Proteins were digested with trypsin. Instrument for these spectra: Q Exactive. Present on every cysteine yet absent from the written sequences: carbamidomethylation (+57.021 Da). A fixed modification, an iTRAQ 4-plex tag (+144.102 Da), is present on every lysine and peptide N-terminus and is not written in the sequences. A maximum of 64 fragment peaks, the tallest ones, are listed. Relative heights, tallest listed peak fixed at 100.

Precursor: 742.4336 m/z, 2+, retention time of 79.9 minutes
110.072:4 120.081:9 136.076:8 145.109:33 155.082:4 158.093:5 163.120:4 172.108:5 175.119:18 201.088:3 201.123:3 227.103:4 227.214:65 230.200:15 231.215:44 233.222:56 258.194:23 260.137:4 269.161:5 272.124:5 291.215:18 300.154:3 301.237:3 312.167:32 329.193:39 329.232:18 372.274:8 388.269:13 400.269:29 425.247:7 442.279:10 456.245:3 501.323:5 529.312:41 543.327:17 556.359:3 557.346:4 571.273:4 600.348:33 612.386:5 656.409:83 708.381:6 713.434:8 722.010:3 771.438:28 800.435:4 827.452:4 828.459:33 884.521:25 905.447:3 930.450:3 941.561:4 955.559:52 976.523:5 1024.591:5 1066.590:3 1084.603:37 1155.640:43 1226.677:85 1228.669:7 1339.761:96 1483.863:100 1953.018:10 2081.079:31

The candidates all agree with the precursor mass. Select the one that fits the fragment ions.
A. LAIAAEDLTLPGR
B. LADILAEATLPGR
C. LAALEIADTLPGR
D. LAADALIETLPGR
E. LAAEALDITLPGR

Option: E; peptide: LAAEALDITLPGR.

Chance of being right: 99%
What each peak is:
145.109	tag ion
155.082	internal PG
158.093	y1-NH3
175.119	y1
201.088	internal AE
230.200	a1
258.194	b1
272.124	internal AAE
300.154	internal ALD
301.237	a2
312.167	y3-NH3
329.193	y3
329.232	b2
372.274	a3
400.269	b3
425.247	y4-NH3
442.279	y4
529.312	b4
543.327	y5
600.348	b5
656.409	y6
713.434	b6
771.438	y7
828.459	b7
884.521	y8
955.559	y9
1024.591	b9-H2O
1066.590	y10-H2O
1084.603	y10
1155.640	y11
1226.677	y12
1483.863	precursor